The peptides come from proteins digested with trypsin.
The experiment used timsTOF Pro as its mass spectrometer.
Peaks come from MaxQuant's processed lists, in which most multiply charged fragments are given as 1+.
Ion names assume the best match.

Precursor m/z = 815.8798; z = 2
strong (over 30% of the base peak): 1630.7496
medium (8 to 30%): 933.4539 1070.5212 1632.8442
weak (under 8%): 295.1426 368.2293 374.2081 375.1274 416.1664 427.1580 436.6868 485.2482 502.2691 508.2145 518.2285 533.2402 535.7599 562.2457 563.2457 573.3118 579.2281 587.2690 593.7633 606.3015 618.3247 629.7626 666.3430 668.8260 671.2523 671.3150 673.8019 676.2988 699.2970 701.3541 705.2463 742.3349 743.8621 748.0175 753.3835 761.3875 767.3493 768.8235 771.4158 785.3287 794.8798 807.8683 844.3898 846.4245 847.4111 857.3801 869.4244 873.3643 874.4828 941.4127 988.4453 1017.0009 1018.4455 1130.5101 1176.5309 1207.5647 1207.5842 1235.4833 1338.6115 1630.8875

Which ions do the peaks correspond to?
374.2081 y3 +AQR
502.2691 y4 +Q
573.3118 y5 +A
846.4245 y7 +SW
933.4539 y8 +S
1070.5212 y9 +H
535.7599 y9++
1207.5647 y10 +H
742.3349 y12++ +FE
295.1426 b2 +FF
785.3287 b6
436.6868 b7++ +S
485.2482 y4-NH3
1630.7496 precursor

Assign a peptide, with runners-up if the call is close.
FFEHHSSWAQAQR
Confidence: 99%